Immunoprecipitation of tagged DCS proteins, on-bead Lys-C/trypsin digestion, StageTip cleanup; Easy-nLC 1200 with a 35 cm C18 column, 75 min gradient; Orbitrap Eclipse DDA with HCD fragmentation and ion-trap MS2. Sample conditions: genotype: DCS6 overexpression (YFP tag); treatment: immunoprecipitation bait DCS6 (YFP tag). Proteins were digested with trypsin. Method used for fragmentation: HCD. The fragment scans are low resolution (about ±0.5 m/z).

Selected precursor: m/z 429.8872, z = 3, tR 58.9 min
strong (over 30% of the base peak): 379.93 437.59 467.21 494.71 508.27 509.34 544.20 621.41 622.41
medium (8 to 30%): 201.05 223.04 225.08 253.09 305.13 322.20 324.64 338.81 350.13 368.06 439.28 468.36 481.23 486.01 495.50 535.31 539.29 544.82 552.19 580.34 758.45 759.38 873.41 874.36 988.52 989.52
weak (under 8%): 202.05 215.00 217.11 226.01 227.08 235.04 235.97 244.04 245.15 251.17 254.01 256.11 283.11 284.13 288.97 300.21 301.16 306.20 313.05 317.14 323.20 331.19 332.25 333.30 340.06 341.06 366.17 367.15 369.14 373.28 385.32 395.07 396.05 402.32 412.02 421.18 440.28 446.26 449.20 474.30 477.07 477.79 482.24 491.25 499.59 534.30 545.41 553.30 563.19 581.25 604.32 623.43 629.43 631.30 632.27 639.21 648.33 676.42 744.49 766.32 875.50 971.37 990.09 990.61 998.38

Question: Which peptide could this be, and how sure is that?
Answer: SIVDDHIWFR
Probability: 99%
Not ruled out: none close

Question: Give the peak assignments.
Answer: b2 (201.05) | b3 (300.21) | y2-NH3 (305.13) | y2 (322.20) | y5++ (379.93) | y6++ (437.59) | y7++ (494.71) | y3 (508.27) | y8-H2O++ (535.31) | y8++ (544.20) | y4 (621.41) | y4 M+1 (622.41) | y5 (758.45) | y5 M+1 (759.38) | y6 (873.41) | y7 (988.52)

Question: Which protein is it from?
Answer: Ribosome biogenesis protein BRX1 homolog 1 (BRIX1-1, Q9LE16), residues 203 to 212; number of other genes with the same peptide: 1.